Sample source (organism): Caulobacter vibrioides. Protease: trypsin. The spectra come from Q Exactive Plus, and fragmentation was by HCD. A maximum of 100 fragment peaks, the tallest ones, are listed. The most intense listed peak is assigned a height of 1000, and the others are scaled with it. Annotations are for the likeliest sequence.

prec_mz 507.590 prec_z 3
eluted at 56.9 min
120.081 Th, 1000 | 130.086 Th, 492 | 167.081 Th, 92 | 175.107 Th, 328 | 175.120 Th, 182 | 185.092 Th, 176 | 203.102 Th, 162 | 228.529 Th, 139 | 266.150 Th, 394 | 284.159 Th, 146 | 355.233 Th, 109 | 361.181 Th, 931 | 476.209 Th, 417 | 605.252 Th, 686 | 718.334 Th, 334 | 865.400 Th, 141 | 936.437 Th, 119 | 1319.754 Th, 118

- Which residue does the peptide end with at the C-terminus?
  The residue is arginine (R).

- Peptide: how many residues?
  The peptide is 14 residues long.

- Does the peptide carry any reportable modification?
  No modification to report.

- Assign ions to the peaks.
  175.120 y1; 361.181 y3; 476.209 y4; 605.252 y5; 718.334 y6; 865.400 y7; 936.437 y8; 203.102 b2; 185.092 b2-H2O; 175.107 a2; 266.150 internal-PSV-H2O; 284.159 internal-PSV; 120.081 immonium F

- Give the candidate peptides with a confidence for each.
  1) TTPSVVAFLEDGER (prob. 0.99)

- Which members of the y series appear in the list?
  y1, y3, y4, y5, y6, y7 and y8.

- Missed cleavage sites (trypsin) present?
  None present.

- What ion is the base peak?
  The peak at m/z 120.081 comes from immonium F, that is, the immonium ion of phenylalanine.

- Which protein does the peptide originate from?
  Chaperone protein DnaK (dnaK, P20442), residues 35 to 48.